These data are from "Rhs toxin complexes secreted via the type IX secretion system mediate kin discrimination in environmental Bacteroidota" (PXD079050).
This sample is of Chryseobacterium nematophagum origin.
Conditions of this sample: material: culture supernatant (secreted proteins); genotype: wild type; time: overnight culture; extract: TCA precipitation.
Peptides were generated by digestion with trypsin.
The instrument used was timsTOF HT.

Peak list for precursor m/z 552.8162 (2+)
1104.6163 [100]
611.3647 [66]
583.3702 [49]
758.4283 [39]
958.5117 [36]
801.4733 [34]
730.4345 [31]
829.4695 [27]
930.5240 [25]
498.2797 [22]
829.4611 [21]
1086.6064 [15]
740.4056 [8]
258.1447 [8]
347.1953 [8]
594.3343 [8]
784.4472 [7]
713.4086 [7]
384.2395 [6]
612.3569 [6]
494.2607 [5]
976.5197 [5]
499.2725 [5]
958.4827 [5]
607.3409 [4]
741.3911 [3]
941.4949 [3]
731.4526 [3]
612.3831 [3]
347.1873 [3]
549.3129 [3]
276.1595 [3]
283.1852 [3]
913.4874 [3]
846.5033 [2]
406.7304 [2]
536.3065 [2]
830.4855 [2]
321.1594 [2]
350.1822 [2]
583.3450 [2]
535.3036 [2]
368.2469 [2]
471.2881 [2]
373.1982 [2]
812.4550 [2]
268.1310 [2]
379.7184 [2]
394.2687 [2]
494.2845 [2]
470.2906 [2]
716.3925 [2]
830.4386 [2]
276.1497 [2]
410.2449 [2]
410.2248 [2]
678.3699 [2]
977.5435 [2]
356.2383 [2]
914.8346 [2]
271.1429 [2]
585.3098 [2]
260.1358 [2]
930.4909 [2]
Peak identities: y2 +EK at 276.1595 | y3 +A at 347.1953 | y4 +F at 494.2607 | y5 +L at 607.3409 | b3 +RNI at 384.2395 | b4 +N at 498.2797 | b5 +L at 611.3647 | b6 +F at 758.4283 | b6(2+) at 379.7184 | b7 +A at 829.4695 | b8 +E at 958.5117 | y2-H2O at 258.1447 | y8-H2O at 930.4909 | b5-NH3 at 594.3343 | b6-H2O at 740.4056 | b6-NH3 at 741.3911 | b7-NH3 at 812.4550 | b7-NH3(2+) at 406.7304 | b8-NH3 at 941.4949 | a3 at 356.2383 | a5 at 583.3702 | a6 at 730.4345 | a7 at 801.4733 | precursor at 1104.6163
Plausible peptides:
* RNINLFAEK (99%)
Mods: none
Precursor mass error: +8.2 ppm
Share of listed intensity explained: 74%
Neutral mass: 1103.618 Da
Residues the ladder does not order: R1-I3